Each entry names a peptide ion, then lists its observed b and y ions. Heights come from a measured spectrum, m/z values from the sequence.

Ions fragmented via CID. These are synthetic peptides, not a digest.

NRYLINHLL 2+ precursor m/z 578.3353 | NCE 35
245.186 2 y2
271.151 1 b2
305.190 1 y5++
382.245 3 y3
387.716 1 b6++
434.215 4 b3
456.246 100 b7++
496.288 5 y4
512.788 90 b8++
547.299 4 b4
609.372 1 y5
660.383 11 b5
722.456 1 y6
774.426 23 b6
885.519 1 y7
911.485 12 b7
1024.569 1 b8
1041.620 1 y8

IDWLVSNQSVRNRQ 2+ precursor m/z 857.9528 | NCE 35
303.178 1 y2
415.198 3 b3
417.220 1 y3
444.244 1 y7++
501.265 1 y8++
528.282 1 b4
544.781 1 y9++
573.322 1 y4
594.316 1 y10++
627.350 1 b5
649.846 1 b11++
650.858 1 y11++
672.390 1 y5
714.382 1 b6
743.897 100 y12++
759.422 1 y6
784.918 8 b13++
801.411 1 y13++
828.425 1 b7
887.481 1 y7
956.484 1 b8
1001.523 1 y8
1043.516 1 b9
1088.556 1 y9
1142.584 1 b10
1187.624 1 y10
1298.685 1 b11
1300.708 1 y11
1412.728 1 b12
1486.787 1 y12
1568.829 1 b13
1601.814 1 y13

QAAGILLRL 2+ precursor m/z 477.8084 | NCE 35
200.103 7 b2
257.689 1 y4++
271.140 45 b3
288.203 24 y2
314.231 1 y5++
328.162 3 b4
342.742 2 y6++
378.261 6 y7++
401.287 32 y3
412.261 58 b8++
441.246 9 b5
514.371 100 y4
554.330 4 b6
627.455 7 y5
667.414 3 b7
684.477 11 y6
755.514 18 y7
823.515 8 b8
826.551 1 y8

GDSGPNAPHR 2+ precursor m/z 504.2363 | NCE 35
173.056 2 b2
175.119 13 y1
260.088 6 b3
297.659 2 y5++
312.178 3 y2
317.109 12 b4
346.185 27 y6++
374.696 43 y7++
409.231 71 y3
418.212 100 y8++
475.726 16 y9++
480.268 32 y4
528.205 17 b6
594.311 10 y5
599.242 46 b7
691.363 33 y6
696.295 4 b8
748.385 3 y7
833.354 7 b9
835.417 4 y8